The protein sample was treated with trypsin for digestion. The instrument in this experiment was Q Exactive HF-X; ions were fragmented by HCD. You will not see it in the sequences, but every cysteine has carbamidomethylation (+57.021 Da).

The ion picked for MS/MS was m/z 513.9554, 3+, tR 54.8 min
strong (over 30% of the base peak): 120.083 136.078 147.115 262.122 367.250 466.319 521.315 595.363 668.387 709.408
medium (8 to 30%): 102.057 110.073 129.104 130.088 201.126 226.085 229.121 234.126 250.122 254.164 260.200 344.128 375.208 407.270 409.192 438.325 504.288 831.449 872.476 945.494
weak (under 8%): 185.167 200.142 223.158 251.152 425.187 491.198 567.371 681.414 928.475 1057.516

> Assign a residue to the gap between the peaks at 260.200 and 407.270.
A gap of 147.070 fits phenylalanine (F), residue mass 147.068.

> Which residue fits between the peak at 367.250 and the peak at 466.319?
The match is valine (V): gap 99.069, residue mass 99.068.

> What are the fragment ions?
y1 +K	147.115
y2 +I	260.200
y3 +F	407.270
y4 +N	521.315
y5 +F	668.387
y6 +Y	831.449
y7 +N	945.494
b2 +RP	254.164
b3 +L	367.250
b4 +V	466.319
b5 +E	595.363
b6 +N	709.408
b7 +Y	872.476
y1-H2O	129.104
y1-NH3	130.088
y4-NH3	504.288
y7-NH3	928.475
y8-NH3	1057.516
a4	438.325
a5	567.371
a6	681.414
int(VE-CO)	201.126
int(VE)	229.121
int(FN-CO)	234.126
int(FN)	262.122
int(NFI)	375.208
int(FNF)	409.192
int(NYF)	425.187
imm E	102.057
imm F	120.083
imm Y	136.078

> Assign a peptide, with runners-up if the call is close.
#1 RPLVENYFNFIK (99%)

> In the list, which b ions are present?
b2, b3, b4, b5, b6 and b7.

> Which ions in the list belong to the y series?
y1, y2, y3, y4, y5, y6 and y7.